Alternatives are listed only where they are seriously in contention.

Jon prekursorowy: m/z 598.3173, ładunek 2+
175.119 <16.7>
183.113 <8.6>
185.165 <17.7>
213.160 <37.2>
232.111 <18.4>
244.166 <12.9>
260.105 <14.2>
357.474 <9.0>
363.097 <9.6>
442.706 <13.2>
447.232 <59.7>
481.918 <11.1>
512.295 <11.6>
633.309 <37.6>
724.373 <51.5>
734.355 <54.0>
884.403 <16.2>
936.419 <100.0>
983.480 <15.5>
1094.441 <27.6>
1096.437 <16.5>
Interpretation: VLVC(+57.02)PDHVTR (99%)
Calculated monoisotopic mass: 1194.6179 Da | Error: +1.8 ppm | Intensity explained: 32% | Backbone bonds with an ion: 5 of 9 | Source protein: N-acetylmuramic acid 6-phosphate phosphatase (mupP, Q9HZ62) | Organism: Pseudomonas aeruginosa | Stretches of unproven order: V1-L2, P5-D6, H7-T9
Peak assignments:
175.119 <16.7> y1
183.113 <8.6> ?
185.165 <17.7> a2
213.160 <37.2> b2
232.111 <18.4> ?
244.166 <12.9> ?
260.105 <14.2> ?
357.474 <9.0> ?
363.097 <9.6> ?
442.706 <13.2> y7 2+
447.232 <59.7> ?
481.918 <11.1> ?
512.295 <11.6> y4
633.309 <37.6> ?
724.373 <51.5> y6
734.355 <54.0> ?
884.403 <16.2> y7
936.419 <100.0> ?
983.480 <15.5> y8
1094.441 <27.6> ?
1096.437 <16.5> ?
Looks chimeric with: VC(+57.02)SDTWGGSAR (2+, m/z 598.26): b2 = 260.105 | y5 = 447.232 | y6 = 633.309 | y7 = 734.355 | y9 = 936.419

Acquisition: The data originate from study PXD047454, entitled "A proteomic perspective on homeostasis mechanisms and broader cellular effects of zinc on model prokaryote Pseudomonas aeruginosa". Origin (species): Pseudomonas aeruginosa PAO1. Sample details: material: cells; medium: M9 minimal medium; time: 16 h (mid-log phase). Proteolysis: trypsin. The spectra were recorded on Q Exactive.